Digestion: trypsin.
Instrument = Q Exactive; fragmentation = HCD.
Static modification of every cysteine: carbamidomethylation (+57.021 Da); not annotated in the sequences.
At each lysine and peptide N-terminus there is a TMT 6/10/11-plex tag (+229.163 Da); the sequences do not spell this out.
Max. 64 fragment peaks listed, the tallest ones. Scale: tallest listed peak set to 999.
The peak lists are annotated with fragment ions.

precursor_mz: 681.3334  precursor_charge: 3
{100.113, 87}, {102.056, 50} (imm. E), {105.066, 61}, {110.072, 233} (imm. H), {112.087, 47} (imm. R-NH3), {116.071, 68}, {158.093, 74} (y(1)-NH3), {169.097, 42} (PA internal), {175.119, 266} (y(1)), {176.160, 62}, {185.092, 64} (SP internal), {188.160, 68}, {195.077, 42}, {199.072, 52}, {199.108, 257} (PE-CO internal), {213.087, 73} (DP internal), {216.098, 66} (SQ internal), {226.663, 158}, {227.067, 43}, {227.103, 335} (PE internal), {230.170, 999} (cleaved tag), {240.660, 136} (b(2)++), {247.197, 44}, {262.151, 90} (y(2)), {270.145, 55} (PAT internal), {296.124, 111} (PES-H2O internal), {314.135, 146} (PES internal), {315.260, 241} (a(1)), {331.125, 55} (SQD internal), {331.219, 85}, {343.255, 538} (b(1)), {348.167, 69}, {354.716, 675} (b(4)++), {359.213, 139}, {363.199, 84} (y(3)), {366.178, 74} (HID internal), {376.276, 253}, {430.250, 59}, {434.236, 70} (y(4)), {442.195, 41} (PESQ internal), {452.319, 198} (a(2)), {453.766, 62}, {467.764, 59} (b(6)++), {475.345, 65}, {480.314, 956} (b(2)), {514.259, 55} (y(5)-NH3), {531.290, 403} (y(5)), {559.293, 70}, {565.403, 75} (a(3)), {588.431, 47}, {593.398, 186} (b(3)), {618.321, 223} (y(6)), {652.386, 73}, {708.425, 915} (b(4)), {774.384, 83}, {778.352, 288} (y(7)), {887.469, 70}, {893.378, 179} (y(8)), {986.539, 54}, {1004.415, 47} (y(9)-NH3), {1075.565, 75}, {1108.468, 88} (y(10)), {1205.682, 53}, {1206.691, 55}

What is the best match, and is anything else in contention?
IHIDPESQDCSPATSR, near certain, 99%

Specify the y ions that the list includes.
y1, y2, y3, y4, y5, y6, y7, y8 and y10.

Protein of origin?
PDZ and LIM domain protein 4 (Pdlim4, P70271), residues 101 to 116.

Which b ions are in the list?
b1, b2, b3, b4 and b6.